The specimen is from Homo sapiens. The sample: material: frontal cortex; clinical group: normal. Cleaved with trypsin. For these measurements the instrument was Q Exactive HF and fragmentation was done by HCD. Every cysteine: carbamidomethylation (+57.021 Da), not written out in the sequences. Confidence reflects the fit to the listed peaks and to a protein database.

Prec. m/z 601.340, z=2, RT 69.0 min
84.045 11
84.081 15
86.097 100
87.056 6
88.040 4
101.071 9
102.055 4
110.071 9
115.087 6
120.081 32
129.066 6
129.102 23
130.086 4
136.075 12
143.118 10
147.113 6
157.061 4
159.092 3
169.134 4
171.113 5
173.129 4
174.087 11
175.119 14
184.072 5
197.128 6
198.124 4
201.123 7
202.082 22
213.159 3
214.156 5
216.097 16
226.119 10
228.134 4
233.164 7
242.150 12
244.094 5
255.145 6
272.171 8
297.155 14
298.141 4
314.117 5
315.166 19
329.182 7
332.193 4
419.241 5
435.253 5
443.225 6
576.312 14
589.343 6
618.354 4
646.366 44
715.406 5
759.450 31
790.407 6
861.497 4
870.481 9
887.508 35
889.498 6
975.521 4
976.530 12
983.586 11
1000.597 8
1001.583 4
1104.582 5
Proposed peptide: NSILWQKANK, 0.90
Molecular formula: C54H88N16O15; Cleavages seen: 4 of 9; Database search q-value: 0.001; Protein: Titin (TTN, Q8WZ42); Position in protein: 27639-27648; Neutral mass: 1200.665 Da; Order taken from the database: N1-S2, L4-K7, A8-N9
Peaks accounted for:
m/z 86.097: L/I immonium
m/z 887.508: y7
m/z 129.102: y1-H2O
m/z 202.082: b2
m/z 315.166: b3
m/z 84.081: K-NH3 immonium
m/z 297.155: b3-H2O
m/z 84.045: Q-NH3 immonium
m/z 174.087: a2
m/z 870.481: b7
m/z 101.071: Q immonium
m/z 1000.597: y8
m/z 87.056: a1
m/z 147.113: y1
m/z 184.072: b2-H2O
m/z 332.193: y3
m/z 130.086: y1-NH3
m/z 298.141: b3-NH3
m/z 159.092: W immonium